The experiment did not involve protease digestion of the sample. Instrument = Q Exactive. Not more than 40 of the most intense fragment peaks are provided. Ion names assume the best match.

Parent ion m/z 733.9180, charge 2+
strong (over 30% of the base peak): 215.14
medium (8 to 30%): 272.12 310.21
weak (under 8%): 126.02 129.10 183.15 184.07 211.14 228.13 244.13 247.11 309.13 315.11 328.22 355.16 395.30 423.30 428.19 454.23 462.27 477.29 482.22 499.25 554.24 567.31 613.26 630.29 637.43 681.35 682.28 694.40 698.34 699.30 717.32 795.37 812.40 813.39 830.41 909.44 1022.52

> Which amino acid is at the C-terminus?
Valine (V).

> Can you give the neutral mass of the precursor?
1465.821 Da, i.e. (m/z − 1.00728) × 2.

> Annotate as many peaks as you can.
* 215.14 = y2 +PV
* 328.22 = y3 +L
* 637.43 = y6 +PIV
* 272.12 = b3 +DGV
* 499.25 = b5 +IN
* 630.29 = b6 +M
* 717.32 = b7 +S
* 830.41 = b8 +I
* 310.21 = y3-H2O
* 482.22 = b5-NH3
* 613.26 = b6-NH3
* 812.40 = b8-H2O
* 909.44 = b9-H2O
* 1022.52 = b10-H2O
* 244.13 = a3
* 183.15 = internal-IP-CO
* 211.14 = internal-IP
* 228.13 = internal-IN
* 423.30 = internal-IPIV

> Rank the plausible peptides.
DGVINMSIPIVLPV
Reliability: firm

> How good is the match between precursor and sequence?
The m/z calculates to 733.9180, so the error is 0.0 ppm.